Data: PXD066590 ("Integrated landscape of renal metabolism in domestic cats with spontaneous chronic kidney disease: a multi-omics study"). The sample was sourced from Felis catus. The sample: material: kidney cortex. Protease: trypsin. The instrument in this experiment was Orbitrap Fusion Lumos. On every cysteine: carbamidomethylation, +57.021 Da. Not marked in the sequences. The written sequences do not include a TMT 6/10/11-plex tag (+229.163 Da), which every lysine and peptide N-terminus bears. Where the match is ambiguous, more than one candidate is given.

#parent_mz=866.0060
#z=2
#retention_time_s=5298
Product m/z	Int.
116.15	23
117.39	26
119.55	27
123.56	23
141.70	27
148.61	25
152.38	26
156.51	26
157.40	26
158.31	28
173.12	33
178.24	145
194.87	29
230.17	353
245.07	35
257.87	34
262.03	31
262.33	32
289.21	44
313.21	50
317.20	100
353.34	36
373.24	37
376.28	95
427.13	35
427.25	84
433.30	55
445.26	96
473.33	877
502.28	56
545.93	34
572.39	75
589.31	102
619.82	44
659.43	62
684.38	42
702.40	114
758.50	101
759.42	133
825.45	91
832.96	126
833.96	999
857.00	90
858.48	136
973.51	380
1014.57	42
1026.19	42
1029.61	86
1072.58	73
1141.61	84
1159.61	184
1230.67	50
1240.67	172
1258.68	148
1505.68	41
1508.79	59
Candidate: SQGSIGVDVSVPK [99%]
Mods: only the fixed ones
Monoisotopic mass: 1729.9980 Da
Error: -0.3 ppm
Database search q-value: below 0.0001
Neutral mass: 1729.997 Da
Stretches of unproven order: none
Peak labels:
mz,ion
230.17,intact tag
289.21,a1
317.20,b1
376.28,y1
427.25,b2-H2O
445.26,b2
473.33,y2
502.28,b3
572.39,y3
589.31,b4
659.43,y4
702.40,b5
758.50,y5
759.42,b6
857.00,p-H2O^2
858.48,b7
973.51,b8
1029.61,y8
1072.58,b9
1141.61,b10-H2O
1159.61,b10
1240.67,b11-H2O
1258.68,b11